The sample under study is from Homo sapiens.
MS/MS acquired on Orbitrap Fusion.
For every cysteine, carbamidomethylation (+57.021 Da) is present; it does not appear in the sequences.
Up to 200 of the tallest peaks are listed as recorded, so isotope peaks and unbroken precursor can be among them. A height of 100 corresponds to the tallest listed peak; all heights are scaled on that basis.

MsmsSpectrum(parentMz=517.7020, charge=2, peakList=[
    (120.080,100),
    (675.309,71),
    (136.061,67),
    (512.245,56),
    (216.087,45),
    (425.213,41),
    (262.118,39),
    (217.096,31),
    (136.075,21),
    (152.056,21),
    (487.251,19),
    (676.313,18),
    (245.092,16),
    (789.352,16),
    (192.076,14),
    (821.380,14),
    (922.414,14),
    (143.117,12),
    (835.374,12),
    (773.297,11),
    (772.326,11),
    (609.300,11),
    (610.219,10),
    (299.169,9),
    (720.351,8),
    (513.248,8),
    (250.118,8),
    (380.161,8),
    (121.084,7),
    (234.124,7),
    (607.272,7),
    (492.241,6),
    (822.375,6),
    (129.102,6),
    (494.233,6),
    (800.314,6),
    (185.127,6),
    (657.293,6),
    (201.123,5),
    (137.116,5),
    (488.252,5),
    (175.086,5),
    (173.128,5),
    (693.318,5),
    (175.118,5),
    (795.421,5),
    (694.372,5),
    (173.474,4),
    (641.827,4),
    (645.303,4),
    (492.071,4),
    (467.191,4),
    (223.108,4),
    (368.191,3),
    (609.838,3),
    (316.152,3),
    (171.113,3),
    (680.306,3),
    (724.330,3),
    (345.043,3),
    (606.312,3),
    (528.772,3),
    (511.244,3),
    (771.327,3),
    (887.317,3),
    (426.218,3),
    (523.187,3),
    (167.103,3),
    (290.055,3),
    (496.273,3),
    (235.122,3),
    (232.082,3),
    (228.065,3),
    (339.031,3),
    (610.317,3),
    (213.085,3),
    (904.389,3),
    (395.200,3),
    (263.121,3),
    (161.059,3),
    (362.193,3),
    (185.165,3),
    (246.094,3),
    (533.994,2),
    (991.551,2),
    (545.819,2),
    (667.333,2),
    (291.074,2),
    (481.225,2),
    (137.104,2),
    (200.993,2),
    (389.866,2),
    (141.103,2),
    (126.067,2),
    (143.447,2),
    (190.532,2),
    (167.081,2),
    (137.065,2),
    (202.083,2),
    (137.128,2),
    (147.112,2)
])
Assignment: FNYSGS(+79.97)GGR(+10.01)
ID confidence: almost certain
Mods: phosphorylation on S6 and a heavy SILAC label on R9 | Chemical formula: C34[13C]6H58N9[15N]4O17P | Bonds covered: 6 of 8 | From protein: Interleukin enhancer-binding factor 3 (ILF3, Q12906) | Location: 807-815 | Protein's organism: Homo sapiens
Peaks accounted for: 120.080 is imm(F), 121.084 is imm(F) iso1, 136.075 is imm(Y), 185.127 is y1, 234.124 is a2, 245.092 is b2-NH3, 246.094 is b2-NH3 iso1, 262.118 is b2, 263.121 is b2 iso1, 299.169 is y3, 368.191 is y4-H3PO4, 425.213 is y5-H3PO4, 426.218 is y5-H3PO4 iso1, 512.245 is y6-H3PO4, 513.248 is y6-H3PO4 iso1, 523.187 is y5, 610.219 is y6, 675.309 is y7-H3PO4, 676.313 is y7-H3PO4 iso1, 789.352 is y8-H3PO4, 887.317 is y8